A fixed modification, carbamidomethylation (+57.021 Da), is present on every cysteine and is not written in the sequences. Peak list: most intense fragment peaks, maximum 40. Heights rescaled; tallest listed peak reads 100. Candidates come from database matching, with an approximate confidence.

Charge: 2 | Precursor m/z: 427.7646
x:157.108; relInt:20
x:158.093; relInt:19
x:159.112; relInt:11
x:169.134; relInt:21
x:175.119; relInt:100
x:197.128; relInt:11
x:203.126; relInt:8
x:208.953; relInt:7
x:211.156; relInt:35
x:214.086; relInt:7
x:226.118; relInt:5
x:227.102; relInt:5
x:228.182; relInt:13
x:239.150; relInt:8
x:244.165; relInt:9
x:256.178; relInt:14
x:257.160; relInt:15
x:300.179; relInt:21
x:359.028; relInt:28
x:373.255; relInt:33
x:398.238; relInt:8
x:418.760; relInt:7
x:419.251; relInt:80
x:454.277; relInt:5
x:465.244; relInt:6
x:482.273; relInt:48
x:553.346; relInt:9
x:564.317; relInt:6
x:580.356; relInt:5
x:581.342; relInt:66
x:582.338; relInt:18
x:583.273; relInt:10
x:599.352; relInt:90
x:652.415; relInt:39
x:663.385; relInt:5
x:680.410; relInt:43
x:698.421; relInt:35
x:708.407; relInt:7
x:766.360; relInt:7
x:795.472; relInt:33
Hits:
- RVPEVVR (prob. 98%)
Chemical formula: C37H67N13O10 | Mass error: +1.5 ppm | Bond coverage: 5 of 6 | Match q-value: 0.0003 | Precursor neutral mass: 853.515 Da | Cleavage: one end was not made by the enzyme | Order taken from the database: P3-E4
Annotated peaks: {"175.119": "y1", "373.255": "y3", "599.352": "y5", "300.179": "y5^2", "698.421": "y6", "256.178": "b2", "482.273": "b4", "581.342": "b5", "680.410": "b6", "157.108": "y1-H2O", "158.093": "y1-NH3", "257.160": "y2-NH3", "239.150": "b2-NH3", "465.244": "b4-NH3", "564.317": "b5-NH3", "663.385": "b6-NH3", "228.182": "a2", "454.277": "a4", "553.346": "a5", "652.415": "a6", "418.760": "prec-H2O^2", "419.251": "prec-NH3^2", "169.134": "VP-CO internal", "197.128": "VP internal", "227.102": "PE internal"}

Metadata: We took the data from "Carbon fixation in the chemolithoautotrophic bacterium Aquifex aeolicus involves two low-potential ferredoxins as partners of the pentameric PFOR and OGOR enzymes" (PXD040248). Sample source (organism): Aquifex aeolicus. Sample conditions: strain: VF5; material: cells; medium: SME mineral medium with thiosulfate under H2/CO2; time: late exponential phase; extract: total protein extract (5% SDS), S-Trap digestion. The sample was digested using trypsin. Mass spectrometer: Q Exactive. Fragmentation method: HCD.